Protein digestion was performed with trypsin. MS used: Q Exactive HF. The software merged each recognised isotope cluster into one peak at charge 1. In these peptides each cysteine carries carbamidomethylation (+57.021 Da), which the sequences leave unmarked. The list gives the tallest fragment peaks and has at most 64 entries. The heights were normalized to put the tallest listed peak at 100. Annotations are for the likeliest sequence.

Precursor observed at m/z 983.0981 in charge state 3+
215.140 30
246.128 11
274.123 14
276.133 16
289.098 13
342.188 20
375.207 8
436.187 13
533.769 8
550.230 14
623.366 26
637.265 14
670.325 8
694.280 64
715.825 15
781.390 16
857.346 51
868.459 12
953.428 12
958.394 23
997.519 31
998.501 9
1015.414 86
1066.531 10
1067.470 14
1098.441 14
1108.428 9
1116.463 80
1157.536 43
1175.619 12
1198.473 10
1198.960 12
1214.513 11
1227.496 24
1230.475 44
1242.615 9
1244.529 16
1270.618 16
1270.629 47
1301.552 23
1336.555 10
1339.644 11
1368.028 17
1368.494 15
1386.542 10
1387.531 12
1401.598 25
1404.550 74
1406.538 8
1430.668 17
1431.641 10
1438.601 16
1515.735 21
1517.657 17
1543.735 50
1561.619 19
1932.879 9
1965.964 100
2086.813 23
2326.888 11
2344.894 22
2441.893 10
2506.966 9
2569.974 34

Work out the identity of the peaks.
436.19 y3 +CEK, 550.23 y4 +N, 637.27 y5 +S, 694.28 y6 +G, 857.35 y7 +Y, 958.39 y8 +T, 1015.41 y9 +G, 1116.46 y10 +T, 1244.53 y11 +Q, 1404.55 y12 +C, 1517.66 y13 +I, 342.19 b3 +NAR, 623.37 b6 +PAL, 868.46 b9 +SGT, 997.52 b10 +E, 1157.54 b11 +C, 1270.62 b12 +L, 1430.67 b13 +C, 715.83 b13²⁺, 1543.74 b14 +I, 1932.88 b17 +CQT, 1336.56 b24²⁺, 1098.44 y10-H2O, 1227.50 y11-NH3, 1386.54 y12-H2O, 1387.53 y12-NH3, 375.21 b8-H2O²⁺, 1515.74 a14, 246.13 internal CL-CO, 274.12 internal CL, 289.10 internal CQ

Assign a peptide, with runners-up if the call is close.
NARPALSGTECLCICQTGTYGSNCEK (almost certain)

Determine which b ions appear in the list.
b3, b6, b9, b10, b11, b12, b13, b14, b17 and b24.

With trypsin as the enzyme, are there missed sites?
Missed sites: 0.